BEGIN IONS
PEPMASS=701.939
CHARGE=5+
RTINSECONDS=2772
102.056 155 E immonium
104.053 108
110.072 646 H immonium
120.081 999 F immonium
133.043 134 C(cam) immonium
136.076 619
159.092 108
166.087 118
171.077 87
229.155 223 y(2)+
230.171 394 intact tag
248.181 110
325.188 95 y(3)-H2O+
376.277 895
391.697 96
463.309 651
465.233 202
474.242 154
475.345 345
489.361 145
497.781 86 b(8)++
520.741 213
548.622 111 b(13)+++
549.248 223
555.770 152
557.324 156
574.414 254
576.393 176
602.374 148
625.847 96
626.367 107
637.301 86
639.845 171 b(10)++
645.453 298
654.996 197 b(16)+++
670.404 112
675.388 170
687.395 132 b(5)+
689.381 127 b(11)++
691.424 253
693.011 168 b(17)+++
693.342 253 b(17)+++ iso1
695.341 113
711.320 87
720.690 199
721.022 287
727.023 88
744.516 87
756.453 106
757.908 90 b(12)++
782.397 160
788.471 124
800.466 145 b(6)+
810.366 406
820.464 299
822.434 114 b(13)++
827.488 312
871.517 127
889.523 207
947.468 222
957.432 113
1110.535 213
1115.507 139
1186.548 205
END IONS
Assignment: [TMT6plex]-GLTEGLHGFHVHEFGDNTAGC[Carbamidomethyl]TSAGPHFNPL
Confidence: fair

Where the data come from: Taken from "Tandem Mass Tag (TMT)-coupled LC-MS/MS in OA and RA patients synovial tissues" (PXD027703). The sample under study is from Homo sapiens. enzyme=trypsin. Acquisition: HCD on Q Exactive.